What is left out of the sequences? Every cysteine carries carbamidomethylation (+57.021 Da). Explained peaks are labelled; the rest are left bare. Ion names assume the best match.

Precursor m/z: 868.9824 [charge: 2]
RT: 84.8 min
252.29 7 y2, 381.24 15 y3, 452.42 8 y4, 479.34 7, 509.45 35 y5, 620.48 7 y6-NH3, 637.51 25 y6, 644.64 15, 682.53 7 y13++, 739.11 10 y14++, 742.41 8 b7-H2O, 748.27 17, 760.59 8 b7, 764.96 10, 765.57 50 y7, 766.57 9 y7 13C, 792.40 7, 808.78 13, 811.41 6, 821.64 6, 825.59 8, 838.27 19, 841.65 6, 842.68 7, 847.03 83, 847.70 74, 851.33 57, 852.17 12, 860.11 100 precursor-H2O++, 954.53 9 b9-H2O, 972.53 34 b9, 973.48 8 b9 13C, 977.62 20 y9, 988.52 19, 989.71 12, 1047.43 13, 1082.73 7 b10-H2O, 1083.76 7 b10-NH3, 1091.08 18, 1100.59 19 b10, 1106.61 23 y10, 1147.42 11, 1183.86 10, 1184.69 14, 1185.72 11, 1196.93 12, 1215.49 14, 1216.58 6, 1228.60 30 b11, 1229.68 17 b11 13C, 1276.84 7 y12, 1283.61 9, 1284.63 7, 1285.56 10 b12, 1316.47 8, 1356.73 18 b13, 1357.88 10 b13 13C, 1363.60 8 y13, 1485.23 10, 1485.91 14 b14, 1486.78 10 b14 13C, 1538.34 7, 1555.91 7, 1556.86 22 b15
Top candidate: LFLSGLELVQQGAEAR[Label:13C(6)]
Chance of being right: 99%
Modifications: a heavy SILAC label on R16; Chemical formula: C71[13C]6H127N21O24; Calculated mass: 1735.9564 Da; Precursor error: -3.5 ppm; Bond coverage: 12 of 15; Precursor neutral mass: 1735.950 Da; Residues whose order the peaks leave open: L1-F2, G5-L6, L8-V9

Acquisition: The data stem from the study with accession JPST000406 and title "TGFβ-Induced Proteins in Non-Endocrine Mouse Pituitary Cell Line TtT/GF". The sample was taken from Mus musculus. Sample conditions: strain: TtT/GF; material: cultured cells; silac mix: vehicle (light) and TGFβ (heavy); fraction: fraction 4. The digesting enzyme was trypsin. Data acquired on LTQ Orbitrap. Fragment tolerance: 0.5 m/z.